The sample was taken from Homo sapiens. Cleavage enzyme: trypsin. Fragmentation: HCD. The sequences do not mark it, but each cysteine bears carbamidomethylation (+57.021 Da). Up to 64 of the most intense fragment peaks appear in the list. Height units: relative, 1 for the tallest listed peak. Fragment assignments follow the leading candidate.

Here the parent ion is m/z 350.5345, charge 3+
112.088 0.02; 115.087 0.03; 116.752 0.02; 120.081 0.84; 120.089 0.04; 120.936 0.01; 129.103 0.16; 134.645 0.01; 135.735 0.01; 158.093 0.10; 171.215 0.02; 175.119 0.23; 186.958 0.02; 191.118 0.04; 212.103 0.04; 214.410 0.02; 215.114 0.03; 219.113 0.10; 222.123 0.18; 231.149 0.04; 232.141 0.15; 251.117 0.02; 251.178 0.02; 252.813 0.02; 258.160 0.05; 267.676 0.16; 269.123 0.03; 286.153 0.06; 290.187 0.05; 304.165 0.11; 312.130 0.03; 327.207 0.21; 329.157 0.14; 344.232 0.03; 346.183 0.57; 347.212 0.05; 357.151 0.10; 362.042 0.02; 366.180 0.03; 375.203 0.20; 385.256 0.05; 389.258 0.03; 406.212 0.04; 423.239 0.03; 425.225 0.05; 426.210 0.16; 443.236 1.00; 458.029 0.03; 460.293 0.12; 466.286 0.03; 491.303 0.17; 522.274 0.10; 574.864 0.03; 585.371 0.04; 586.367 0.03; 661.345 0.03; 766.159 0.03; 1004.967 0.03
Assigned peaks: 175.119 y1, 232.141 y2, 346.183 y3, 443.236 y4, 222.123 y4 2+, 661.345 y6, 389.258 b3, 460.293 b4, 158.093 y1-NH3, 215.114 y2-NH3, 329.157 y3-NH3, 425.225 y4-H2O, 426.210 y4-NH3, 191.118 internal FA-CO, 212.103 internal PN, 219.113 internal FA, 269.123 internal PNG, 366.180 internal FAF, 112.088 imm. R-NH3, 120.081 imm. F
Possible peptides:
1. LKFAFPNGR (almost certain, 98%)
Modifications: none
Elemental formula: C50H76N14O11
Calculated monoisotopic mass: 1048.5818 Da
From protein: Galactosylceramide sulfotransferase (GAL3ST1, Q99999)
Position in protein: 104-112
Observed mass: 1048.582 Da
Order not fixed by the main ion series: L1-F3